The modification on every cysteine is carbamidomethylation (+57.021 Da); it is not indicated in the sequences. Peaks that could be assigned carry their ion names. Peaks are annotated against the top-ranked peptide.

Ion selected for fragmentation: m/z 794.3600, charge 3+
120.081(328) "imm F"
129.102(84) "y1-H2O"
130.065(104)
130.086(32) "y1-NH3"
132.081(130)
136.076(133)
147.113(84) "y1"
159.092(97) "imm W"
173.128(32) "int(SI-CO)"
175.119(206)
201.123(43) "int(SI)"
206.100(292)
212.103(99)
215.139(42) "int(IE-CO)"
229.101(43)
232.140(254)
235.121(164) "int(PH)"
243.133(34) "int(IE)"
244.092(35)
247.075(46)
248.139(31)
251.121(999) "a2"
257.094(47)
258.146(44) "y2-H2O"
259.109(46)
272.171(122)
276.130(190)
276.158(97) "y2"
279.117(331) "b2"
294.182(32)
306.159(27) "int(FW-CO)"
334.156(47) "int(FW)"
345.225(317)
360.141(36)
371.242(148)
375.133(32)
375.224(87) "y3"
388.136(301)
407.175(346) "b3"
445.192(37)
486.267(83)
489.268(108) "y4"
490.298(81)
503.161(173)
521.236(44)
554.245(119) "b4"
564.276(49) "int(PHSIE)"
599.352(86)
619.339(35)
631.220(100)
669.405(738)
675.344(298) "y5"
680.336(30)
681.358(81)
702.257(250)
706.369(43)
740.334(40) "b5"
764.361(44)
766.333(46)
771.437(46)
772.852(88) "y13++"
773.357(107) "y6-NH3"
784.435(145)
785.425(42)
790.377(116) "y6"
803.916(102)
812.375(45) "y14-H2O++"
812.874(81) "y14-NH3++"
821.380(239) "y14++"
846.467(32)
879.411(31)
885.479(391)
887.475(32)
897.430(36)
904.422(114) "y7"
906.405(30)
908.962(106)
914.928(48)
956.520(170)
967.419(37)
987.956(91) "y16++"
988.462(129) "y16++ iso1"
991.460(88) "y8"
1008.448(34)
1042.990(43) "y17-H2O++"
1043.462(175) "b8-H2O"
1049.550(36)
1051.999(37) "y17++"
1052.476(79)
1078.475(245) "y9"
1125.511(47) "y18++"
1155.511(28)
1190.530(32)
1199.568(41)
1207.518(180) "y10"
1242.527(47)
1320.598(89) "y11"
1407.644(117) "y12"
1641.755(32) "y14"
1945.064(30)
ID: MFQFWPHSIESSNDWNVEK
Probability: 99%
PTMs: none | Chemical formula: C109H149N27O32S | Error: -0.0 ppm | Bonds covered: 18 of 18 | From protein: Exostosin-2 (EXT2, Q93063) | Protein positions: 42-60 | Taxon: Homo sapiens | Observed mass: 2380.058 Da

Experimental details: The sample was sourced from Homo sapiens. The method of fragmentation was HCD.